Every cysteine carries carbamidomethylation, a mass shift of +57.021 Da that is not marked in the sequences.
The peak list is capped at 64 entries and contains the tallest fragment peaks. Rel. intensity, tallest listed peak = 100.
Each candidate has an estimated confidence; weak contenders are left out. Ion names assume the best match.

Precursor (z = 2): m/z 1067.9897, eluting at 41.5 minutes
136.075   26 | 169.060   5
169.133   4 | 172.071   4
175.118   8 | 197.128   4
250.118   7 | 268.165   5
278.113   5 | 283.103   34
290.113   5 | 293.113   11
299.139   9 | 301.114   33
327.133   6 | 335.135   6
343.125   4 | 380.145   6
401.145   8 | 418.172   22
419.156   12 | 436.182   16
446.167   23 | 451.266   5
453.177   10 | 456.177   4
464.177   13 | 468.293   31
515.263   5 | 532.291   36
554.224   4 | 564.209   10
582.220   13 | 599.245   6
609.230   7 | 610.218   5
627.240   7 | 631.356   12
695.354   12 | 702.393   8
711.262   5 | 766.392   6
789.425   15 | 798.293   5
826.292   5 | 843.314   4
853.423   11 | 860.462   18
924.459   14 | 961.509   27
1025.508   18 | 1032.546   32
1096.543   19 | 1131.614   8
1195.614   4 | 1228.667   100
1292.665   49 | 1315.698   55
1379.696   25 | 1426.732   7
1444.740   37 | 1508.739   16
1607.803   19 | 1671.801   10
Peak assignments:
136.075	Y immonium
169.060	b2-H2O
169.133	PV-CO internal
172.071	GN internal
175.118	y1
197.128	PV internal
250.118	NY-CO internal
268.165	PVA internal
278.113	NY internal
283.103	b3-H2O
293.113	YE internal
299.139	YY-CO internal
301.114	b3
327.133	YY internal
335.135	GNY internal
380.145	YES internal
436.182	a4
446.167	b4-H2O
456.177	YYE internal
464.177	b4
468.293	y4-CH4SO
515.263	y4-NH3
532.291	y4
599.245	a5
609.230	b5-H2O
610.218	b5-NH3
627.240	b5
631.356	y5-CH4SO
695.354	y5
702.393	y6-CH4SO
766.392	y6
789.425	y7-CH4SO
826.292	b7-NH3
843.314	b7
853.423	y7
860.462	y8-CH4SO
924.459	y8
961.509	y9-CH4SO
1025.508	y9
1032.546	y10-CH4SO
1096.543	y10
1131.614	y11-CH4SO
1195.614	y11
1228.667	y12-CH4SO
1292.665	y12
1315.698	y13-CH4SO
1379.696	y13
1444.740	y14-CH4SO
1508.739	y14
1607.803	y15-CH4SO
1671.801	y15
Shortlist:
- EGNYYESPVATASAYPLM[Oxidation]R | 95%
Mods: oxidation on M18 | Formula: C94H139N23O32S | Calculated mass: 2133.9677 Da | Bond coverage: 14 of 18 | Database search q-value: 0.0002 | From protein: RagB/SusD family nutrient uptake outer membrane protein (CUB97_06185, A0A2M8M9H4) | Taxon: Prevotella intermedia | Measured neutral mass: 2133.965 Da | Cleavage: one end was not made by the enzyme

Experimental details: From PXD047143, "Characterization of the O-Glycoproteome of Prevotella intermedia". Sample organism: Prevotella intermedia ATCC 25611 = DSM 20706. Sample conditions: strain: ATCC 25611. The sample was digested using trypsin. Spectra were acquired on Orbitrap Fusion Lumos.